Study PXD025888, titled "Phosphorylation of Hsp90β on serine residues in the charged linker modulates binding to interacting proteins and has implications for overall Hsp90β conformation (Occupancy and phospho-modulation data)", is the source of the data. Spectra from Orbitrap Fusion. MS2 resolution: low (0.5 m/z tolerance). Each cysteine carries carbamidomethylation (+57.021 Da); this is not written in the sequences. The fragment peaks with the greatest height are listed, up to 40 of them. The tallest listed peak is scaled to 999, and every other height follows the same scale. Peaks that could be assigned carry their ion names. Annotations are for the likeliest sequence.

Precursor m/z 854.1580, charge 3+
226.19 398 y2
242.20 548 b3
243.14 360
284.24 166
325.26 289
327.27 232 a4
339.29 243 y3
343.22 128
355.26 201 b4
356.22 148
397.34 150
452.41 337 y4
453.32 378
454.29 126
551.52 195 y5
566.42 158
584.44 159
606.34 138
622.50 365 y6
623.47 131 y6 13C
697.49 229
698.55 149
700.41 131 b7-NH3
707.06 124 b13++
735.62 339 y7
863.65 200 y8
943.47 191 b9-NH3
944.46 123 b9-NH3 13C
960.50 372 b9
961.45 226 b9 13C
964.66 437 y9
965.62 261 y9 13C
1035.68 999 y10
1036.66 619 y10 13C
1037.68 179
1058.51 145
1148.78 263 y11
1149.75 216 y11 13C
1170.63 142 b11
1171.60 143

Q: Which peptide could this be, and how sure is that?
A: AGLITNFNEPINQIATQIAVLIAK[Label:13C(6)15N(2)]
Match probability: 0.99

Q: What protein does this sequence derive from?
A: Importin-11 (IPO11, Q9UI26), residues 92 to 115.

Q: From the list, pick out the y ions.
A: y2, y3, y4, y5, y6, y7, y8, y9, y10 and y11.